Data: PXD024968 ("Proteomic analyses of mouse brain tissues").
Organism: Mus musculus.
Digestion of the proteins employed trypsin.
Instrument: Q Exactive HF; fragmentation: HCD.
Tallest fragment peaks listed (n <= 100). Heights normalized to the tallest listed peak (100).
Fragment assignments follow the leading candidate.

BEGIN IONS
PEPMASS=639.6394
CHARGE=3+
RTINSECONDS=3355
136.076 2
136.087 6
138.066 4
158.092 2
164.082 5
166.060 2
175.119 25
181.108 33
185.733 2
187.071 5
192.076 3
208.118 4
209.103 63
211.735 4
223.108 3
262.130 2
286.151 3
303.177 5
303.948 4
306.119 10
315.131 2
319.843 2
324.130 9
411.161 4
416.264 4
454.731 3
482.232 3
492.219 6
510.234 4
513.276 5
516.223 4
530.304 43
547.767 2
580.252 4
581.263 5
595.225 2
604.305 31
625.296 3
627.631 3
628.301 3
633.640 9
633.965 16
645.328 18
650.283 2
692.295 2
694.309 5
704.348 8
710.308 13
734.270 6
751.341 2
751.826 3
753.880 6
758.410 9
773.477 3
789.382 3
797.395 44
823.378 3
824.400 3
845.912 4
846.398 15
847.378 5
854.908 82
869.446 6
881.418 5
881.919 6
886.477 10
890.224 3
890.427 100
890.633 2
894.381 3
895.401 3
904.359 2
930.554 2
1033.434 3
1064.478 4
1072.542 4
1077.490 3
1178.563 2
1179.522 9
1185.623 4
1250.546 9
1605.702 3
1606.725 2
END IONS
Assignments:
- 158.092: y1-NH3
- 175.119: y1
- 181.108: a2
- 187.071: int. AD
- 209.103: b2
- 286.151: y2-NH3
- 303.177: y2
- 306.119: b3-H2O
- 324.130: b3
- 411.161: b4
- 416.264: y3
- 482.232: a5
- 492.219: b5-H2O
- 510.234: b5
- 513.276: y4-NH3
- 516.223: b10++
- 530.304: y4
- 547.767: y9++
- 580.252: b11++
- 581.263: b6
- 604.305: y10++
- 628.301: y5-NH3
- 633.640: p-H2O+++
- 633.965: p-NH3+++
- 645.328: y5
- 692.295: b7-H2O
- 694.309: b13++
- 704.348: y12++
- 710.308: b7
- 753.880: y13++
- 758.410: y6
- 797.395: y14++
- 845.912: y15-H2O++
- 846.398: y15-NH3++
- 854.908: y15++
- 869.446: y7-NH3
- 881.418: y16-H2O++
- 881.919: y16-NH3++
- 886.477: y7
- 890.427: y16++
- 1077.490: y9-NH3
Assignment: HADSVAELGEQIDNLQR with a sodium ion in place of a proton (+21.982 Da); the site is not settled, probability 0.90
Observed mass: 1915.896 Da